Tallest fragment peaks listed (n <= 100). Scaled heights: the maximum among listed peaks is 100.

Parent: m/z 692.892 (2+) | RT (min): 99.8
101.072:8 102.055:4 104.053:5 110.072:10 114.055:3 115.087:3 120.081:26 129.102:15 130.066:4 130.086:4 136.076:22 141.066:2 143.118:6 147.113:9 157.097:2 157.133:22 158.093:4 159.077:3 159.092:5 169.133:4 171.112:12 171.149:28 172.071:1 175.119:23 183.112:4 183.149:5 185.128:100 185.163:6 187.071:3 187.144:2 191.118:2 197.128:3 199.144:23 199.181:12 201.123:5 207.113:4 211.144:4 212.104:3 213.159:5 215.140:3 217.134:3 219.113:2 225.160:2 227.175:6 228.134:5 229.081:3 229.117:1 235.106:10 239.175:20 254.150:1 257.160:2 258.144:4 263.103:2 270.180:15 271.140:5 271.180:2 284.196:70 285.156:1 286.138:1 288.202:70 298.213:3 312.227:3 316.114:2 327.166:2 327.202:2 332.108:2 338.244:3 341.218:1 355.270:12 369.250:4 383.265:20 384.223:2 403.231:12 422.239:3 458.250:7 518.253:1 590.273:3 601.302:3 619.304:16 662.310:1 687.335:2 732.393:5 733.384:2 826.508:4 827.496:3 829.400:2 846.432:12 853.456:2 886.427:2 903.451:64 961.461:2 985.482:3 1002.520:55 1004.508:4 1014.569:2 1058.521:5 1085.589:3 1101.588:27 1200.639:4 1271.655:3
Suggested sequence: IAVVVGNITDDIR - almost certain
Mods: none | Chemical formula: C60H105N17O20 | Calculated monoisotopic mass: 1383.7722 Da | Bonds covered: 11 of 12 | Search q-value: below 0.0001 | Species: Glycine max
What each peak is:
- VG-CO internal, 129.102
- AV-CO internal, 143.118
- VG internal, 157.097
- a2, 157.133
- y1-NH3, 158.093
- AV internal, 171.112
- VV-CO internal, 171.149
- GN internal, 172.071
- y1, 175.119
- b2, 185.128
- IT-CO internal, 187.144
- IT-H2O internal, 197.128
- VV internal, 199.144
- DI-CO internal, 201.123
- IT internal, 215.140
- NI internal, 228.134
- DI internal, 229.117
- AVV internal, 270.180
- VGN internal, 271.140
- b3, 284.196
- GNI internal, 285.156
- y2, 288.202
- VVV internal, 298.213
- TDD internal, 332.108
- a4, 355.270
- AVVV internal, 369.250
- b4, 383.265
- VGNI internal, 384.223
- y3, 403.231
- y4, 518.253
- y5, 619.304
- y6, 732.393
- y7-NH3, 829.400
- y7, 846.432
- y8-NH3, 886.427
- y8, 903.451
- y9, 1002.520
- y10, 1101.588

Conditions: organism=Glycine max. Experimental condition: material: leaf; setting: growth chamber, vermiculite; time: 28 days after planting. The enzyme used for digestion was trypsin. The experiment used Q Exactive HF as its mass spectrometer.